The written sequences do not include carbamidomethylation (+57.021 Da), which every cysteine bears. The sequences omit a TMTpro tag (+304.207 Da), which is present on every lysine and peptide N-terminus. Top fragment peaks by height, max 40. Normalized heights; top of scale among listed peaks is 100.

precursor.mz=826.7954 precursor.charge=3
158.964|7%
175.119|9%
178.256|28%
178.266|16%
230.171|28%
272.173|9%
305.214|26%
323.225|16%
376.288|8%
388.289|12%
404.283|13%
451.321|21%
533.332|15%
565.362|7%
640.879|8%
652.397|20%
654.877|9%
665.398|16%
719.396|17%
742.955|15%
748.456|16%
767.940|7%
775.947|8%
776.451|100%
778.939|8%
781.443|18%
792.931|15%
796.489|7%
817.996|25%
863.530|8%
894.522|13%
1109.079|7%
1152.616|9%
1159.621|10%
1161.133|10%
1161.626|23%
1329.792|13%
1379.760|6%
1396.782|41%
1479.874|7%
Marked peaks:
* 451.321 = y1
* 565.362 = y2
* 652.397 = y3
* 781.443 = y4
* 894.522 = y5
* 404.283 = b1
* 533.332 = b4(2+)
* 654.877 = b6(2+)
* 719.396 = b7(2+)
* 792.931 = b8(2+)
* 1152.616 = y7-H2O
* 376.288 = a1
* 305.214 = tag ion
ID: VNKDNEEFLESNK, 99%
Formula: C90[13C]21H179N21[15N]6O35
Error: +2.4 ppm
From protein: Ceruloplasmin (Cp, Q61147)
Position in protein: 940-952
Order not shown by the fragments: N2-D4, N5-E6

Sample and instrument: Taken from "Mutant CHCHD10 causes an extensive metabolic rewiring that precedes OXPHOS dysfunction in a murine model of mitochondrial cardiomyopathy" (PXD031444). Species sampled: Mus musculus. Experimental condition: material: heart. Protein digestion was performed with trypsin. The mass spectrometer used was Orbitrap Fusion Lumos, with HCD as the fragmentation method.